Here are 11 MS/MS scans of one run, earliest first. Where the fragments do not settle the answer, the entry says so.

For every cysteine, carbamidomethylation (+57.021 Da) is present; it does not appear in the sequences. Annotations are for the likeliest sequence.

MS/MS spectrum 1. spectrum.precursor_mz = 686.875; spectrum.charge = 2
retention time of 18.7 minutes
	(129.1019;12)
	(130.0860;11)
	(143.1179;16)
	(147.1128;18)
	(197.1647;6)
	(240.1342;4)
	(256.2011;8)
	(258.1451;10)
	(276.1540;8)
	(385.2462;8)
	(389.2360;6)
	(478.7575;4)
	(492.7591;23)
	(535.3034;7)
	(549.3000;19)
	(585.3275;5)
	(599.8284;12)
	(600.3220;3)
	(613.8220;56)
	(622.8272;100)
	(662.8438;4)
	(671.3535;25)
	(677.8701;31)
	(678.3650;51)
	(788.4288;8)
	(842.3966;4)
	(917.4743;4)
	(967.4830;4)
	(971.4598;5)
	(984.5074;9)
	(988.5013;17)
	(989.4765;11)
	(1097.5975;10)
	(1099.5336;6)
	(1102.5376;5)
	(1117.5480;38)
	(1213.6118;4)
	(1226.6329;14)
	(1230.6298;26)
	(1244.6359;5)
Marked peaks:
129.1019: y1-H2O
130.0860: y1-NH3
147.1128: y1
256.2011: b2
258.1451: y2-H2O
276.1540: y2
389.2360: y3
492.7591: b8^2
549.3000: b9^2
613.8220: b10^2
677.8701: p-H2O^2
678.3650: p-NH3^2
967.4830: b8-NH3
984.5074: b8
1097.5975: b9
1099.5336: y9-H2O
1117.5480: y9
1213.6118: y10-NH3
1226.6329: b10
1230.6298: y10
First choice: K[Methyl]LARNEEELEK (confidence 90%)
Calculated mass: 1371.7358 Da

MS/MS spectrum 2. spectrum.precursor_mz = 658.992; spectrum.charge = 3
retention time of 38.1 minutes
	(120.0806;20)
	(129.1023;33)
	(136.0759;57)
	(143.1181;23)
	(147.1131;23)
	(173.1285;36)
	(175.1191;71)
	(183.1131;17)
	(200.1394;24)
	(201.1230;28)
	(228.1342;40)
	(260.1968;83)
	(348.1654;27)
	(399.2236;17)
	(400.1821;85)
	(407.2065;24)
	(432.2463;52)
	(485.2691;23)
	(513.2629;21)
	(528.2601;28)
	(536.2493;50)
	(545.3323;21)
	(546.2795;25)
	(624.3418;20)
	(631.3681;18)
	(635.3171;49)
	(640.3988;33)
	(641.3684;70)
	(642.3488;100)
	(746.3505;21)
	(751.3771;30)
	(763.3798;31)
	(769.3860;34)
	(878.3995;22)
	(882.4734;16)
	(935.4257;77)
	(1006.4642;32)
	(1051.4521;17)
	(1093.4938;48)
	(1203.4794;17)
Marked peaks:
120.0806: imm. F
136.0759: imm. Y
175.1191: y1
400.1821: GDQV internal
407.2065: y3
536.2493: y4
635.3171: y5
746.3505: y6-NH3
751.3771: b6-H2O
763.3798: y6
769.3860: b6
878.3995: y7
882.4734: b7
935.4257: y8
1006.4642: y9
1093.4938: y10
First choice: YSK[Methyl]QFTISAGDQVETMR (confidence 80%); alternatively something unlisted (confidence 20%)

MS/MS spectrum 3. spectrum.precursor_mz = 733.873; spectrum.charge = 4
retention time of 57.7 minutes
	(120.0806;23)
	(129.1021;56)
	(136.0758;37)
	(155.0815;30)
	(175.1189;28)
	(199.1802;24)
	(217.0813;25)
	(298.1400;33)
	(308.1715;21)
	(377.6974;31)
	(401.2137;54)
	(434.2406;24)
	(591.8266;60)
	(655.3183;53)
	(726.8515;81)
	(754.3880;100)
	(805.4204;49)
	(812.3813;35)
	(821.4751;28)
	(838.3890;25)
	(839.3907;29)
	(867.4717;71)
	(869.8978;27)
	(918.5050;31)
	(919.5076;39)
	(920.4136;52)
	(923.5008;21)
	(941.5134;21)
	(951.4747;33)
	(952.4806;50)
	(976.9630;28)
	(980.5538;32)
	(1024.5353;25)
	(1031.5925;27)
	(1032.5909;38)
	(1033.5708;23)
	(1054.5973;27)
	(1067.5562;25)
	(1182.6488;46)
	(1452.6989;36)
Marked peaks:
136.0758: imm. Y
175.1189: y1
217.0813: TD internal
308.1715: b3
377.6974: b7^2
434.2406: b8^2
655.3183: b6
726.8515: y12^2
754.3880: b7
812.3813: y14^2
867.4717: b8
869.8978: y15^2
920.4136: y16^2
923.5008: y7
976.9630: y17^2
980.5538: b9
1024.5353: y8
1452.6989: y12
First choice: HGIPSYVILLTDGNPTDDTNVETYK[Methyl]R (confidence 25%); alternatively HGIPSYVILLTDGNPTDDTNVE[Methyl]TYKR (confidence 10%); alternatively something unlisted (confidence 65%)
Same sequence; the site is what is uncertain.

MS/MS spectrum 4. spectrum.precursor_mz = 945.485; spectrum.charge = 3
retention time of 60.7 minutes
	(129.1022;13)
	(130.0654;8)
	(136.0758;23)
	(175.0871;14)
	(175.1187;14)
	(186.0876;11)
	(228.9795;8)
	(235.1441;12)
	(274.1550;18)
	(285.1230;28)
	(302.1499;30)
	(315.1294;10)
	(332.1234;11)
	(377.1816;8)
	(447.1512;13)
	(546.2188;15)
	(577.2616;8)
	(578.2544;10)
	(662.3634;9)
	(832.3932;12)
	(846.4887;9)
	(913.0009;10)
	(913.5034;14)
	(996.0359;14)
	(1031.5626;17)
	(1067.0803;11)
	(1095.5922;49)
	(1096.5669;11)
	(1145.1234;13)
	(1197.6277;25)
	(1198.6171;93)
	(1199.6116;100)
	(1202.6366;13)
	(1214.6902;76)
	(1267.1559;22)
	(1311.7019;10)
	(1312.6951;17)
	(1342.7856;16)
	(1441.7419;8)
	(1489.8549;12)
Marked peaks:
136.0758: imm. Y
175.1187: y1
662.3634: y6
846.4887: y8
996.0359: y20^2
1031.5626: y21^2
1067.0803: y22^2
1095.5922: y23^2
1145.1234: y24^2
1202.6366: y25^2
1214.6902: y12
1267.1559: y26^2
1342.7856: y13
1489.8549: y14
First choice: IWEDVGAATSGGQAFKPTGILAGPYAVR picked at isotope +2 (confidence 90%)
Calculated mass: 2831.4606 Da

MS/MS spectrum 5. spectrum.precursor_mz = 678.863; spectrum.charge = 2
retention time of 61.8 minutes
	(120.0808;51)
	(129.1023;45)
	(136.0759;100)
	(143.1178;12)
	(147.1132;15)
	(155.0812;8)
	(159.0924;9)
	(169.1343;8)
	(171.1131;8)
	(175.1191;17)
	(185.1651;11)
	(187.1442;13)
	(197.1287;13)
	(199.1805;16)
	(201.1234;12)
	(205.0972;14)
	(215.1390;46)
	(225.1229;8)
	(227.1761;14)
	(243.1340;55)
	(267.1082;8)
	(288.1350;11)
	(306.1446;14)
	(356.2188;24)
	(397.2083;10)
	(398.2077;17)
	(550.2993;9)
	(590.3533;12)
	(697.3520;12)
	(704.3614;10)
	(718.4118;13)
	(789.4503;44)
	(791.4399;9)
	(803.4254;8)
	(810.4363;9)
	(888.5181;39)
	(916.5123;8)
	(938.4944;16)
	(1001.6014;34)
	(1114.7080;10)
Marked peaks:
120.0808: imm. F
205.0972: b2
243.1340: y2-H2O
288.1350: b3-H2O
306.1446: b3
398.2077: y3
697.3520: y6
810.4363: y7
938.4944: y9
First choice: FGTLGALGIEHIE (confidence 99%)
Calculated mass: 1355.7085 Da

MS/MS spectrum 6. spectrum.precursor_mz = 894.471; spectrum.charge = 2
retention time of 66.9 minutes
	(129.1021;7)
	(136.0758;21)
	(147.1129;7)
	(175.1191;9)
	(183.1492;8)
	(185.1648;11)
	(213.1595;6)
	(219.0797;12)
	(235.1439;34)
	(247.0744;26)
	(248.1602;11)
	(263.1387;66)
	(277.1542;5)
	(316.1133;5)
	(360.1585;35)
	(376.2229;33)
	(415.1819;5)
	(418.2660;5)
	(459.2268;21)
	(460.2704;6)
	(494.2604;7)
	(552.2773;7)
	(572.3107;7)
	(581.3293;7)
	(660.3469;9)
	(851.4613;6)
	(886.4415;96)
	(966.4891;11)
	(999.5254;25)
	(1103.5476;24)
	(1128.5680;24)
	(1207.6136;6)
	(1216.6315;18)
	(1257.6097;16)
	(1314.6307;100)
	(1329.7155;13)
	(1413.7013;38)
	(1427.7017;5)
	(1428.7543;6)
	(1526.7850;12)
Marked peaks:
129.1021: y1-H2O
136.0758: imm. Y
147.1129: y1
219.0797: a2
247.0744: b2
248.1602: y2
360.1585: b3
418.2660: y4
459.2268: b4
552.2773: y10^2
572.3107: b5
581.3293: y5
851.4613: y8
966.4891: y9
1103.5476: y10
1207.6136: b11
1216.6315: y11
1329.7155: y12
1427.7017: b13
First choice: DMLVILHDNGVYGLTK (confidence 99%)
Calculated mass: 1786.9288 Da

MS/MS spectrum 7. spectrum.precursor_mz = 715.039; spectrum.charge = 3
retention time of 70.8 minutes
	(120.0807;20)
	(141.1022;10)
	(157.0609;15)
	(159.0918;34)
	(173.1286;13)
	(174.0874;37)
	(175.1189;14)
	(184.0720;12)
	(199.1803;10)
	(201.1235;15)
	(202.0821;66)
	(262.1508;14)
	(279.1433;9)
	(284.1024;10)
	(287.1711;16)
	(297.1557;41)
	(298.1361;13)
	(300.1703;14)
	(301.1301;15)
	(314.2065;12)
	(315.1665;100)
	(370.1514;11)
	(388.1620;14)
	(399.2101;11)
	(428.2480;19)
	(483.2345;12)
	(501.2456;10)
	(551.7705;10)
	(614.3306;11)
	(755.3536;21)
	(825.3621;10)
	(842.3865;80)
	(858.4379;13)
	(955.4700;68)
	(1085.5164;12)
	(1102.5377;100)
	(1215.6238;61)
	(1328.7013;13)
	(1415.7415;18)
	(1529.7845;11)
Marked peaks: -
First choice: none found

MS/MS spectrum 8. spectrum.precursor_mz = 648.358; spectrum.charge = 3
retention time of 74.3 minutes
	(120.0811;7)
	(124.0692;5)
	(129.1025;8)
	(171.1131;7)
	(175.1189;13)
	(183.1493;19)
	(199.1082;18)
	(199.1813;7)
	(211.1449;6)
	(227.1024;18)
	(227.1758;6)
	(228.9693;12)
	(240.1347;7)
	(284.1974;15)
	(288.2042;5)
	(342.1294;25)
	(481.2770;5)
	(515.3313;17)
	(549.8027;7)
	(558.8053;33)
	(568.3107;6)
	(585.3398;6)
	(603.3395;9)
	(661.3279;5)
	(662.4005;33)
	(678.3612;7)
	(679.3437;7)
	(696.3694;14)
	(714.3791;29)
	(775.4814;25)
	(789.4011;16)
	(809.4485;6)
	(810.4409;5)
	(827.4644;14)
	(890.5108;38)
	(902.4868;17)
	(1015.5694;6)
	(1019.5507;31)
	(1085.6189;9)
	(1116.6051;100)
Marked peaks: -
First choice: none found

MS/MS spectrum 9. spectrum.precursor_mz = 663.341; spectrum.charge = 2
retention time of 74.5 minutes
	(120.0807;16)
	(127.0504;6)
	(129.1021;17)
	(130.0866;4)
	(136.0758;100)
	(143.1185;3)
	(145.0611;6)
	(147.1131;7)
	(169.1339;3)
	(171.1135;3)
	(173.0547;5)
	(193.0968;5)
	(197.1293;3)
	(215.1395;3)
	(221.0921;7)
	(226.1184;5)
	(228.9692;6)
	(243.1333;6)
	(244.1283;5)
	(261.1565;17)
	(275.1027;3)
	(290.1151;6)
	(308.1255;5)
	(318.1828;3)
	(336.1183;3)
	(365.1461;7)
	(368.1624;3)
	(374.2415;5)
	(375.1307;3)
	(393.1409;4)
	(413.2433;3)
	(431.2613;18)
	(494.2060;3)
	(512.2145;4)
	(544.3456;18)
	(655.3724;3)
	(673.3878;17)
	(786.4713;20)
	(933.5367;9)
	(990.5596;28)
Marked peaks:
120.0807: imm. F
129.1021: y1-H2O
130.0866: y1-NH3
136.0758: imm. Y
143.1185: LG-CO internal
145.0611: a2
147.1131: y1
171.1135: LG internal
173.0547: b2
193.0968: GY-CO internal
215.1395: LE-CO internal
221.0921: GY internal
243.1333: LE internal
244.1283: y2-NH3
261.1565: y2
308.1255: a3
318.1828: GFL internal
336.1183: b3
365.1461: a4
368.1624: YGF internal
374.2415: y3
375.1307: b4-H2O
393.1409: b4
431.2613: y4
544.3456: y5
655.3724: y6-H2O
673.3878: y6
786.4713: y7
933.5367: y8
990.5596: y9
First choice: N[Deamidated]GYGFLELGLNK (confidence 98%)
Calculated mass: 1324.6663 Da

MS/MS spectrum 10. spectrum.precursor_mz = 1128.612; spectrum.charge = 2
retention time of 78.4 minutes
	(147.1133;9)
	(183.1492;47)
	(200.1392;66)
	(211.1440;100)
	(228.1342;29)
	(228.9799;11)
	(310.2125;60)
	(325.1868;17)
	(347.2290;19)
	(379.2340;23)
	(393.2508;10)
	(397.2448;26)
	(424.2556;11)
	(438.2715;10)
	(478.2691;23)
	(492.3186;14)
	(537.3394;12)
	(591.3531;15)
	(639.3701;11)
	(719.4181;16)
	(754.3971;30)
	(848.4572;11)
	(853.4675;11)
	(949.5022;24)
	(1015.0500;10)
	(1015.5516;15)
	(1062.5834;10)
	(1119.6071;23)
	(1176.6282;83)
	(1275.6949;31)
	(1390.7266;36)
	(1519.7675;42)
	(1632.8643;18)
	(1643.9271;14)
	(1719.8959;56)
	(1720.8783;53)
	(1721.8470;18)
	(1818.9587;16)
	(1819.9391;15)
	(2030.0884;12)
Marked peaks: -
First choice: no confident match

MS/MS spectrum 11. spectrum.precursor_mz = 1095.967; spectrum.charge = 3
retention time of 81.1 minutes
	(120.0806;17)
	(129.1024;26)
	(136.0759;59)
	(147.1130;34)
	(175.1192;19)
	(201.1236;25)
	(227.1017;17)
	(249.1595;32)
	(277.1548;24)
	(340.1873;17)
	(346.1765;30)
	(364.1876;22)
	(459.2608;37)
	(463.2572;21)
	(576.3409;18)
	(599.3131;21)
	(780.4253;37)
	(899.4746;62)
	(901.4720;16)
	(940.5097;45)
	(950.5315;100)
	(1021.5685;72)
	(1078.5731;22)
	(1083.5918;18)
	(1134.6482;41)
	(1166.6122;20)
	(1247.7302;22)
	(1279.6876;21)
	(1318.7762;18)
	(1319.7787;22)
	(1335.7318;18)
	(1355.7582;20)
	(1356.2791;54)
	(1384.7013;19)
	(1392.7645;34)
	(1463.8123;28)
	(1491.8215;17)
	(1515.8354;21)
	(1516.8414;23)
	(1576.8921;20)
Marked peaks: -
First choice: none found

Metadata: The sample: organism: Metallosphaera javensis; material: whole cells; treatment: none (host monoculture). Enzyme used for proteolysis: trypsin. The instrument in this experiment was Orbitrap Exploris 480; ions were fragmented by HCD.